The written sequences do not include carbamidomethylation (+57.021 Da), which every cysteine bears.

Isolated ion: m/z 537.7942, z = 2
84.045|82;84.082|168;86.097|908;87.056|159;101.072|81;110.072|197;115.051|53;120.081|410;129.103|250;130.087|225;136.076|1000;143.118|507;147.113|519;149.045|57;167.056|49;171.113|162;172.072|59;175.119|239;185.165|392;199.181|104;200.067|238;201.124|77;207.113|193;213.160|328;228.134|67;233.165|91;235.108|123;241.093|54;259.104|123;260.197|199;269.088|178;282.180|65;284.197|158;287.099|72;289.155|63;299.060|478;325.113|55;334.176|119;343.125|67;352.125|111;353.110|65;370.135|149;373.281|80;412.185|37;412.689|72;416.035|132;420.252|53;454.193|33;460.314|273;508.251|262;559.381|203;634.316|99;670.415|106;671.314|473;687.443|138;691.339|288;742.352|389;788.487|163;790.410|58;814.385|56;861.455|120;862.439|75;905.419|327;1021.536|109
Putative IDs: {"[+27.9949]-GNSTQVSLIK": "fairly high"}
Mods: formylation on the N-terminus
Chemical formula: C45H79N13O17
Theoretical neutral mass: 1073.5717 Da
Mass error: +2.0 ppm
Backbone bonds with an ion: 8 of 9
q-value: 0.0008
Observed mass: 1073.574 Da
Stretches of unproven order: G1-N2
Peak labels:
84.045|82 <Imm-Q-NH3>;84.082|168 <Imm-K-NH3>;86.097|908 <Imm-L/I>;87.056|159 <Imm-N>;101.072|81 <Imm-Q>;110.072|197 <?>;115.051|53 <?>;120.081|410 <?>;129.103|250 <y1-H2O>;130.087|225 <y1-NH3>;136.076|1000 <?>;143.118|507 <?>;147.113|519 <y1>;149.045|57 <?>;167.056|49 <?>;171.113|162 <?>;172.072|59 <a2>;175.119|239 <?>;185.165|392 <?>;199.181|104 <?>;200.067|238 <b2>;201.124|77 <?>;207.113|193 <?>;213.160|328 <?>;228.134|67 <?>;233.165|91 <?>;235.108|123 <?>;241.093|54 <?>;259.104|123 <a3>;260.197|199 <y2>;269.088|178 <b3-H2O>;282.180|65 <?>;284.197|158 <?>;287.099|72 <b3>;289.155|63 <?>;299.060|478 <?>;325.113|55 <?>;334.176|119 <?>;343.125|67 <?>;352.125|111 <?>;353.110|65 <?>;370.135|149 <b4-H2O>;373.281|80 <y3>;412.185|37 <?>;412.689|72 <?>;416.035|132 <?>;420.252|53 <?>;454.193|33 <?>;460.314|273 <y4>;508.251|262 <?>;559.381|203 <y5>;634.316|99 <?>;670.415|106 <y6-NH3>;671.314|473 <?>;687.443|138 <y6>;691.339|288 <?>;742.352|389 <?>;788.487|163 <y7>;790.410|58 <?>;814.385|56 <?>;861.455|120 <?>;862.439|75 <?>;905.419|327 <?>;1021.536|109 <?>

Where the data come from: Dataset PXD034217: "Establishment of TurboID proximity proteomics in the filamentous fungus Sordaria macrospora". Organism(s): Sordaria macrospora. Experimental condition: material: mycelium; medium: Sordaria Westergaard's medium with 50 nM biotin and 40 mg/L arginine; time: 4 days growth; treatment: biotin boost 10 µM, 30 min; extract: biotin affinity purification (Strep-Tactin). For digestion, trypsin was used. What were the spectra measured on? Q Exactive HF. Fragments with a clear isotope pattern were recalculated as singly charged ions.